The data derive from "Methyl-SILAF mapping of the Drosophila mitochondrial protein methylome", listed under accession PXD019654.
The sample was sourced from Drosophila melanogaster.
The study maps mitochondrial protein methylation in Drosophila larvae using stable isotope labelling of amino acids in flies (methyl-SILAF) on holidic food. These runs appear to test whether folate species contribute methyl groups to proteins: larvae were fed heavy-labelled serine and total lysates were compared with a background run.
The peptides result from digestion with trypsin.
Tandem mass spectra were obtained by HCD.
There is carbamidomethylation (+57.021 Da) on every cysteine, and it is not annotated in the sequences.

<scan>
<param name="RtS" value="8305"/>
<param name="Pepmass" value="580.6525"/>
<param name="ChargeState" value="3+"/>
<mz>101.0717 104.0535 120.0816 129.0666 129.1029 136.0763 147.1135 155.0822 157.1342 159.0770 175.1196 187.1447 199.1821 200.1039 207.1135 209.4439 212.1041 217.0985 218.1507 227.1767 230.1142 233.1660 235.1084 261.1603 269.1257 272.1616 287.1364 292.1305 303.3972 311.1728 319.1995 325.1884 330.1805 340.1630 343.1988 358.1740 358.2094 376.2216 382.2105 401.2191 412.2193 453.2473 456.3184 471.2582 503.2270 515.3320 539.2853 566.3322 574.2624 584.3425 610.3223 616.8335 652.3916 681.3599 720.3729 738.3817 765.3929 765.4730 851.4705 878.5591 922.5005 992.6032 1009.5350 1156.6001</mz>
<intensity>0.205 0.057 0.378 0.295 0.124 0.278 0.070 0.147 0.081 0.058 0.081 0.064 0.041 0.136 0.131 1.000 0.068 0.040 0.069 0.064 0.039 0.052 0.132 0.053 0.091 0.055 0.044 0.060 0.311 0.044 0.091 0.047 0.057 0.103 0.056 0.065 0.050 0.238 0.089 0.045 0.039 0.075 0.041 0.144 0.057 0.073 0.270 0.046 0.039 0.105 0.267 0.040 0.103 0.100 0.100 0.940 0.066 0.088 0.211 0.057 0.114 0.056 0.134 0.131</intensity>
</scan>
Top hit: GAASAIIFSALGAAYGTAK
Estimated probability: 99%
Mods: none
Formula: C79H126N20O24
Calculated mass: 1738.9254 Da
Precursor mass error: +5.9 ppm
Intensity explained: 64%
Bond coverage: 17 of 18
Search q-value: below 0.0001
Neutral mass: 1738.936 Da
Order taken from the database: G1-A2
Labelled peaks: 147.11 [y1], 218.15 [y2], 319.20 [y3], 376.22 [y4], 539.29 [y5], 610.32 [y6], 681.36 [y7], 738.38 [y8], 851.47 [y9], 922.50 [y10], 1009.54 [y11], 1156.60 [y12], 129.07 [b2], 200.10 [b3], 287.14 [b4], 358.17 [b5], 471.26 [b6], 584.34 [b7], 129.10 [y1-H2O], 358.21 [y4-H2O], 720.37 [y8-H2O], 269.13 [b4-H2O], 340.16 [b5-H2O], 453.25 [b6-H2O], 566.33 [b7-H2O], 101.07 [a2], 330.18 [a5], 159.08 [AS internal], 199.18 [II-CO internal], 212.10 [AAS-H2O internal], 227.18 [II internal], 230.11 [AAS internal], 233.17 [IF-CO internal], 261.16 [IF internal], 272.16 [SAI internal], 343.20 [ASAI internal], 120.08 [immonium F], 136.08 [immonium Y]
Looks chimeric with: YAGVAGMVNILHGIGLR (3+), giving 175.12 [y1], 235.11 [b2], 292.13 [b3], 515.33 [y5], 652.39 [y6], 765.47 [y7], 878.56 [y8], 992.60 [y9]